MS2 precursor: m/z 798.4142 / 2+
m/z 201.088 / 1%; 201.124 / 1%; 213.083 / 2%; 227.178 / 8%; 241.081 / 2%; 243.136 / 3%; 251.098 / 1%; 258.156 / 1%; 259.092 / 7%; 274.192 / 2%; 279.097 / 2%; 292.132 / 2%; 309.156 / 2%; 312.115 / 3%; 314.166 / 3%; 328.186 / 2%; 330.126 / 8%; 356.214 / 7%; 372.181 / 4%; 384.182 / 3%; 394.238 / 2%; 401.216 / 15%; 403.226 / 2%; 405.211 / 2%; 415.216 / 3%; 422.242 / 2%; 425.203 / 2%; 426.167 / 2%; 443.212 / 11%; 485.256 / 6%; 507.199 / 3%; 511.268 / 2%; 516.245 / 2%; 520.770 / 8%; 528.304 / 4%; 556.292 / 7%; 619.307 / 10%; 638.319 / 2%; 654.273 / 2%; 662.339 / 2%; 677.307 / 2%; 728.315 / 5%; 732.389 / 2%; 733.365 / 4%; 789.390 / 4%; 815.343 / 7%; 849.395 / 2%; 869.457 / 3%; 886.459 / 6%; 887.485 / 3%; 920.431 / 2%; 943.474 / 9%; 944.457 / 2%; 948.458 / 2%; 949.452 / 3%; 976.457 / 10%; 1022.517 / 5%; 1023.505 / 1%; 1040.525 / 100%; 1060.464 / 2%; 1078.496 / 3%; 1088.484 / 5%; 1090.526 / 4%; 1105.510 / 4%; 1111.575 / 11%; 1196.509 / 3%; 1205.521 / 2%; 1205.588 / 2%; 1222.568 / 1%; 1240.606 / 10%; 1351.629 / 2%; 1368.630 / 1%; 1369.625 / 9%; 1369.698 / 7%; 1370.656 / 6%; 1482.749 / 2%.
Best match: IIEEAPGPGISEEVR
How sure: almost certain, 99%
Calculated mass: 1594.8203 Da
Precursor error: -4.0 ppm
Matched intensity: 60%
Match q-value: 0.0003
Measured neutral mass: 1594.814 Da
Residues the ladder does not order: P8-G9, S11-E12, V14-R15
Explained peaks: 274.19 is y2 | 403.23 is y3 | 619.31 is y5 | 732.39 is y6 | 886.46 is y8 | 943.47 is y9 | 1040.53 is y10 | 520.77 is y10²⁺ | 1111.58 is y11 | 1240.61 is y12 | 1482.75 is y14 | 227.18 is b2 | 356.21 is b3 | 485.26 is b4 | 556.29 is b5 | 1022.52 is y10-H2O | 1023.51 is y10-NH3 | 1351.63 is y13-H2O | 733.37 is y14-NH3²⁺ | 528.30 is a5 | 201.09 is EA internal | 201.12 is IS internal | 241.08 is EE-H2O internal | 259.09 is EE internal | 309.16 is PGPG internal | 330.13 is EEA internal | 443.21 is IEEA internal

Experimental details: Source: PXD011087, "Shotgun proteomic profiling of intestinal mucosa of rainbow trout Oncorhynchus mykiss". The sample derives from Oncorhynchus mykiss. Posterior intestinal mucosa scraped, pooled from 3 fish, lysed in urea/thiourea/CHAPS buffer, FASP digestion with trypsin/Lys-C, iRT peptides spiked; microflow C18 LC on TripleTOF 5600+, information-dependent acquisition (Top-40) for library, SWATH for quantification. Experimental condition: material: posterior intestinal mucosa; treatment: Yersinia ruckeri biotype 2 (A7959-11) bath exposure; time: 3 days post exposure; extract: FASP tryptic digest. Proteolysis: trypsin. Spectra were acquired on TripleTOF 5600.